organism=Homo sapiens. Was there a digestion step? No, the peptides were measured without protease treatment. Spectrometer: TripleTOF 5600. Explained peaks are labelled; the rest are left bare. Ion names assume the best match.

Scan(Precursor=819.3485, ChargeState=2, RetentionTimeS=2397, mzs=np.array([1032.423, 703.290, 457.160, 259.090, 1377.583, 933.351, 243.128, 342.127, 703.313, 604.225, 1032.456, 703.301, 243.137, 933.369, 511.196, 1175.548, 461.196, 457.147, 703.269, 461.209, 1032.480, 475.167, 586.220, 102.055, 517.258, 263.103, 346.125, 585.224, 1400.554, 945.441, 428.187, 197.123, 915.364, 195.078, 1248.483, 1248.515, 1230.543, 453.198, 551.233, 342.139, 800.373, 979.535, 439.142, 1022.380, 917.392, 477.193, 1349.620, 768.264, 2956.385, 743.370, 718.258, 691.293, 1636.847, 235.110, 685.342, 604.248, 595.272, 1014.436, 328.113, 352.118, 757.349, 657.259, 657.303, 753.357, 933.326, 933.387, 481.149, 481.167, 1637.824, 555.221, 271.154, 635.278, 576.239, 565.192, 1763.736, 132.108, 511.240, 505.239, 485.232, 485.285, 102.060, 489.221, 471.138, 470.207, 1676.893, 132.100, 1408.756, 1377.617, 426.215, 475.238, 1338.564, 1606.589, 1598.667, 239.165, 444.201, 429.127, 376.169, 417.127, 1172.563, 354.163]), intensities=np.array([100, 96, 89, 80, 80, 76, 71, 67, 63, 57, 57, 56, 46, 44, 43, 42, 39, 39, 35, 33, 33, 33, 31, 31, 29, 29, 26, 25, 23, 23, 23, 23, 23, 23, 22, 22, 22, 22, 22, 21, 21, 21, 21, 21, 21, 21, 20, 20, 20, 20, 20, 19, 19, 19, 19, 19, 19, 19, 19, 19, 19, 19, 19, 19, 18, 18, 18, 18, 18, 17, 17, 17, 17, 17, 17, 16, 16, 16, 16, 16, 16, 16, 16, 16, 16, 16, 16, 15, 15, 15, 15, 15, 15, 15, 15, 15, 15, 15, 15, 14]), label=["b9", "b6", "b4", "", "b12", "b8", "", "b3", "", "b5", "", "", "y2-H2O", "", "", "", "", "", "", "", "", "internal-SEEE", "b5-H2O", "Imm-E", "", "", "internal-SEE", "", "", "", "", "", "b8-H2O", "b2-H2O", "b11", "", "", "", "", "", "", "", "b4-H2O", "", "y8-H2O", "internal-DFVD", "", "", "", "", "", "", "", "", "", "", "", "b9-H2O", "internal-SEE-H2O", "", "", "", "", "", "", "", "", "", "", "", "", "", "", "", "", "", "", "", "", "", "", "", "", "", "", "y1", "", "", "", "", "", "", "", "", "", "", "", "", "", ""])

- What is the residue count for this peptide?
  14 residues in total.

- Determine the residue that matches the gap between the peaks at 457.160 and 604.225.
  The residue matching the gap of 147.065 is phenylalanine (F), residue mass 147.068.

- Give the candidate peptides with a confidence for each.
    DPEDFVDDVSEEEL 99%

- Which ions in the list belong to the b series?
  b3, b4, b5, b6, b8, b9, b11 and b12.

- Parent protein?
  Eukaryotic translation initiation factor 3 subunit B (EIF3B, P55884), residues 155 to 168.

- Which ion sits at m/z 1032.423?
  Assignment for m/z 1032.423: b9, i.e. the first 9 residues (DPEDFVDDV), charge 1+.